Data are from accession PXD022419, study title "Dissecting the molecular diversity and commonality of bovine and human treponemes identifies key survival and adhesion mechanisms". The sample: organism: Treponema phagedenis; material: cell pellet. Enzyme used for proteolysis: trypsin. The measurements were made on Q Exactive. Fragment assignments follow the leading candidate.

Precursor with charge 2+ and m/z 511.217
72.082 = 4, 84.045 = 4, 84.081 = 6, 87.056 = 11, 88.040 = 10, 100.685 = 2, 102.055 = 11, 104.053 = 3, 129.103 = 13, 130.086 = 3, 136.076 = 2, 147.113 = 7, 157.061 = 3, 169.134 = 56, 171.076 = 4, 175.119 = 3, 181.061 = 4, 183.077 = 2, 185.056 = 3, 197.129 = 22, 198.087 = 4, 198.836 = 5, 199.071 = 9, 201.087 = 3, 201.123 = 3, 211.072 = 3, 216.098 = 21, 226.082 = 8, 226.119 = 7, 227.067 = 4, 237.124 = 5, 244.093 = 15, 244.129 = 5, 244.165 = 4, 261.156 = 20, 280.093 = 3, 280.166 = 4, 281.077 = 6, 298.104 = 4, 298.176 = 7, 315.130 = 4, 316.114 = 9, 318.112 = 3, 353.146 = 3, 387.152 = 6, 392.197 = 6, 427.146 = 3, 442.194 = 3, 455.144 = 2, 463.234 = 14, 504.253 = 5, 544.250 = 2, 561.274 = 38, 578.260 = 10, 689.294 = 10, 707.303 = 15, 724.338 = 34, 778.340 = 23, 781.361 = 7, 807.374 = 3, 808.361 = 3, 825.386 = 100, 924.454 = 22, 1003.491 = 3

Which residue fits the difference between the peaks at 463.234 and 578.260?
The interval measures 115.026 and matches aspartate (D), residue mass 115.027.

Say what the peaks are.
y(7) 778.340, a(2) 216.098, y(2) 261.156, y(6) 707.303, b(2) 244.093, y(4) 463.234, y(1)-18 129.103, imm(E) 102.055, a(1) 87.056, y(5) 578.260, imm(D) 88.040, y(6)-18 689.294, int. AED 316.114, b(2)-18 226.082, y(1) 147.113, y(3) 392.197, imm(K-17) 84.081, int. AEDA 387.152, y(2)-17 244.129, b(3)-17 298.104, b(3) 315.130, imm(E-18) 84.045, b(2)-17 227.067, imm(M) 104.053, y(1)-17 130.086, int. DAM 318.112, b(4)-17 427.146

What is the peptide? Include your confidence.
  NEAEDAMNK | 0.99

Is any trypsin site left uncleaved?
None present.

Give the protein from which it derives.
Treponemal membrane protein B (tmpB, P29720, Treponema phagedenis), residues 77 to 85 (not unique: other genes encoding it, 1).

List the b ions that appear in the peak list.
b2 and b3.